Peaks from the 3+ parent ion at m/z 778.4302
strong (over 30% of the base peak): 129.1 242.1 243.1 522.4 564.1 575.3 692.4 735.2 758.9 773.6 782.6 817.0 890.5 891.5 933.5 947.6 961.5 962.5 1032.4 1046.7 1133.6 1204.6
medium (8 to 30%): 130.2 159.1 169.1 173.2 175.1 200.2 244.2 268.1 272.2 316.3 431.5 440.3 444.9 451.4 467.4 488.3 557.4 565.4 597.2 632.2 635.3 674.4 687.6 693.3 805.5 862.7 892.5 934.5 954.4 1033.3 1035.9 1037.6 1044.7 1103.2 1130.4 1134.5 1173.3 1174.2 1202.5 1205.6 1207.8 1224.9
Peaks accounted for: y3^2 = 159.1, y5 = 488.3, y6 = 575.3, y7 = 674.4, y9 = 890.5, y10 = 961.5, y11 = 1032.4, y12 = 1133.6, y13 = 1204.6, y22^2 = 1046.7, b2 = 242.1, b8 = 805.5, b9 = 933.5, b9^2 = 467.4, b11^2 = 565.4, b22^2 = 1044.7, y1-H2O = 129.1, y6-H2O = 557.4, y22-H2O^2 = 1037.6, y9 isotope = 891.5, b9 isotope = 934.5, y10 isotope = 962.5, y11 isotope = 1033.3, y12 isotope = 1134.5, y13 isotope = 1205.6
Candidate: LKPPANIAQPVATAATDVSNGAVK 0.98
Mods: none | Monoisotopic mass: 2332.2751 Da | Precursor error: -2.7 ppm | Matched intensity: 45% | Cleavages seen: 13 of 23 | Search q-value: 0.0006 | Protein: Protein strawberry notch homolog 1 (Sbno1, Q689Z5) | Protein positions: 167-190 | Protein's organism: Mus musculus | Measured neutral mass: 2332.269 Da | Order not fixed by the main ion series: L1-K2, P3-A8, P10-V11, T16-D17, N20-G21, V23-K24

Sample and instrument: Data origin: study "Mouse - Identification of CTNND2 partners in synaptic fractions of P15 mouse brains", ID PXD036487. The sample derives from Mus musculus. Protein cleavage by trypsin. The peptide ions were fragmented by HCD; the mass spectrometer was Orbitrap Fusion. Fragment masses are of low resolution, good to about 0.5 m/z.